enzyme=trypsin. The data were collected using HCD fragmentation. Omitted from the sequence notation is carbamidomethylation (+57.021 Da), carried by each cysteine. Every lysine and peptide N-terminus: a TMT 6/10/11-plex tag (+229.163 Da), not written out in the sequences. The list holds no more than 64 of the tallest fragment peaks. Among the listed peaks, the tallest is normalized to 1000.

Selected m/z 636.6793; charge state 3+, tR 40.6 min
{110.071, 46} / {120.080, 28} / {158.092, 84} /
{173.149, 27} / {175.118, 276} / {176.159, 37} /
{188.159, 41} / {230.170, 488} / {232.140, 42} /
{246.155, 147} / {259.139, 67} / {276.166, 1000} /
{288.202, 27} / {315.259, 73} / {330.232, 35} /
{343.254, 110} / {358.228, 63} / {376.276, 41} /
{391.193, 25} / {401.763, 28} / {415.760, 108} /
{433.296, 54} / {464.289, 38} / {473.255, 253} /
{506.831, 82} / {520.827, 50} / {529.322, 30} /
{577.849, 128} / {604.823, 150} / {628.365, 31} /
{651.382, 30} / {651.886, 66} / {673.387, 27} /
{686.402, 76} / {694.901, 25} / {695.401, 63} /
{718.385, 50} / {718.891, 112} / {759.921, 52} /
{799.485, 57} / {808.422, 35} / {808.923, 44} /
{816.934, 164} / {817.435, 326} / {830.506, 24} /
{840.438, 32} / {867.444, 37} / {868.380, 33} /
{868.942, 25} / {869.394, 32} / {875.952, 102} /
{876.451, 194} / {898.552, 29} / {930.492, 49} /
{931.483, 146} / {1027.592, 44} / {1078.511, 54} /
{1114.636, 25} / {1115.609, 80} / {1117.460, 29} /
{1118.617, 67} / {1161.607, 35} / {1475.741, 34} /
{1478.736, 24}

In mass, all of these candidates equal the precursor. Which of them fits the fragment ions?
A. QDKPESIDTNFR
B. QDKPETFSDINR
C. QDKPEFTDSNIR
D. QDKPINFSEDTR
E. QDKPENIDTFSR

QDKPINFSEDTR (D). Matched ions (b and y): 9 for A, 10 for B, 10 for C, 16 for D and 9 for E.

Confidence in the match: almost certain, 99%
Assignments: imm F at 120.080, y1-NH3 at 158.092, y1 at 175.118, intact tag at 230.170, y2-NH3 at 259.139, y2 at 276.166, a1 at 330.232, b1 at 358.228, y3 at 391.193, b3++ at 415.760, b4++ at 464.289, b2 at 473.255, b5++ at 520.827, b6++ at 577.849, b7++ at 651.382, b8++ at 694.901, y10++ at 718.385, b10-NH3++ at 808.422, b10-NH3++ isotope at 808.923, b10++ at 816.934, b3 at 830.506, y7 at 868.380, y9 at 1078.511